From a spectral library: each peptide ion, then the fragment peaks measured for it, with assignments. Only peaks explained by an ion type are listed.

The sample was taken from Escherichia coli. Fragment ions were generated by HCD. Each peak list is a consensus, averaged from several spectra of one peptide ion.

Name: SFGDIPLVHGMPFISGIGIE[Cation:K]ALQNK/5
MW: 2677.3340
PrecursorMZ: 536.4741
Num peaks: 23
110.071 9 Imm-H
120.081 36 Imm-F
129.102 7 y1-H2O
147.113 4 y1
195.088 4 int HG
201.123 6 int IS
207.113 100 a2
235.107 15 b2
261.156 6 y2
320.123 5 int FGD
326.129 4 int HGM
372.187 5 y3-NH3
407.155 7 b4
504.294 6 int PLVHG
520.240 14 b5
540.773 4 y10²⁺
573.336 4 y5
575.778 5 y11-NH3²⁺
584.287 16 y11²⁺
640.830 7 y12²⁺
762.893 4 y14²⁺
856.923 6 y16²⁺
925.450 7 y17²⁺
Probability: 99%

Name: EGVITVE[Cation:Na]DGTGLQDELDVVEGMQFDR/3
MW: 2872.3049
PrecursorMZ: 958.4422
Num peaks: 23
120.081 29 Imm-F
169.061 18 b2-H2O
173.128 14 int TV-CO
175.119 92 y1
187.072 93 b2
197.129 21 int IT-H2O
201.123 23 int TV
215.139 22 int IT
242.151 27 int LQ
258.145 23 a3
268.130 18 b3-H2O
286.140 100 b3
482.260 23 b5-H2O
753.334 70 y6
882.376 61 y7
981.444 62 y8
1129.493 16 y20-NH3²⁺
1137.996 43 y20²⁺
1187.528 33 y21²⁺
1195.536 42 y10
1238.055 63 y22²⁺
1308.620 16 y11
1437.670 19 y12
Probability: 99%